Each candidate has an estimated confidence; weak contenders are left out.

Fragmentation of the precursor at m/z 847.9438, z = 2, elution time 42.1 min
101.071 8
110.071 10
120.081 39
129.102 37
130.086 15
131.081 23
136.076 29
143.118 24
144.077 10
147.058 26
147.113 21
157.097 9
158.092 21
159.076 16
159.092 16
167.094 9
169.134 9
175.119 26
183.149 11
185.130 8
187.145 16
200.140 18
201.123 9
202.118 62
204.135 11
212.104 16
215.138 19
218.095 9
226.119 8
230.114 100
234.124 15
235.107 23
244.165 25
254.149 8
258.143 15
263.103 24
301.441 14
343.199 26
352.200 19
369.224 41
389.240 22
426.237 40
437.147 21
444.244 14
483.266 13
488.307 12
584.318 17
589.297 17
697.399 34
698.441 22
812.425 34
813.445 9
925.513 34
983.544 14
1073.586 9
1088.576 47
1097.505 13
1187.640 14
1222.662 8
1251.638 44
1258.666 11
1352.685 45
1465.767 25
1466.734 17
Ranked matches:
* (cam)-TALTYYLDITNPPR	probable, 90%
Formula: C77H119N19O24
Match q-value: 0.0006
Protein's organism: Equus caballus
Precursor neutral mass: 1693.873 Da
Order not fixed by the main ion series: none
Assignments:
a1+: 131.081
Y immonium: 136.076
y1-NH3+: 158.092
b1+: 159.076
y1+: 175.119
internal-AL: 185.130
internal-LT-CO: 187.145
a2+: 202.118
b2-H2O+: 212.104
internal-LT: 215.138
b2+: 230.114
b3+: 343.199
y3-NH3+: 352.200
y3+: 369.224
b4-H2O+: 426.237
b4+: 444.244
y4+: 483.266
y5+: 584.318
b5-H2O+: 589.297
y6+: 697.399
y7+: 812.425
y8+: 925.513
y9+: 1088.576
y10+: 1251.638
y11+: 1352.685
y12+: 1465.767

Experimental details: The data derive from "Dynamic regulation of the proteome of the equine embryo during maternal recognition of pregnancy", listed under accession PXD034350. The sample derives from Equus caballus. Embryo samples concentrated on 10K Amicon filters, short SDS-PAGE, in-gel reduction, alkylation, LysC and trypsin digestion; nano-LC on a 50 cm C18 EasySpray column coupled to a Q Exactive HF-X, data-dependent acquisition, MaxQuant analysis. Recorded for this sample: material: embryo (conceptus). Peptides were produced with trypsin as the protease. Fragmentation mode: HCD.